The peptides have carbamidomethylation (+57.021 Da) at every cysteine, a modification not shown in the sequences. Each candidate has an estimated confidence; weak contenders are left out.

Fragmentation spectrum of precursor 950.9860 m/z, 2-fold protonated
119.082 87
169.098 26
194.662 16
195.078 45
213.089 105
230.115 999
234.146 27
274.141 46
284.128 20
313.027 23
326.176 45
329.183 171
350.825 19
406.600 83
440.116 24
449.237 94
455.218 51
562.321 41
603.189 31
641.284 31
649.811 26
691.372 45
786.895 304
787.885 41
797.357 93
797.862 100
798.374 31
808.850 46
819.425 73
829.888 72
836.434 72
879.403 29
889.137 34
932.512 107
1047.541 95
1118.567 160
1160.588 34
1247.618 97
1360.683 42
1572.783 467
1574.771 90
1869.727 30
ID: TQVPDLEADLQELSQSK - 99%
Calculated mass: 1899.9426 Da
Precursor mass error: +7.8 ppm
Matched intensity: 72%
Cleavages seen: 11 of 16
What each peak is:
| m/z | ion |
|---|---|
| 234.15 | y(2) |
| 449.24 | y(4) |
| 562.32 | y(5) |
| 691.37 | y(6) |
| 819.43 | y(7) |
| 932.51 | y(8) |
| 1047.54 | y(9) |
| 1118.57 | y(10) |
| 1247.62 | y(11) |
| 1572.78 | y(14) |
| 786.90 | y(14) 2+ |
| 836.43 | y(15) 2+ |
| 230.12 | b(2) |
| 329.18 | b(3) |
| 213.09 | b(2)-NH3 |
| 455.22 | internal PDLE |
| 641.28 | internal PDLEAD |

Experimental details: This one is from Homo sapiens. Fragment ions were generated by HCD.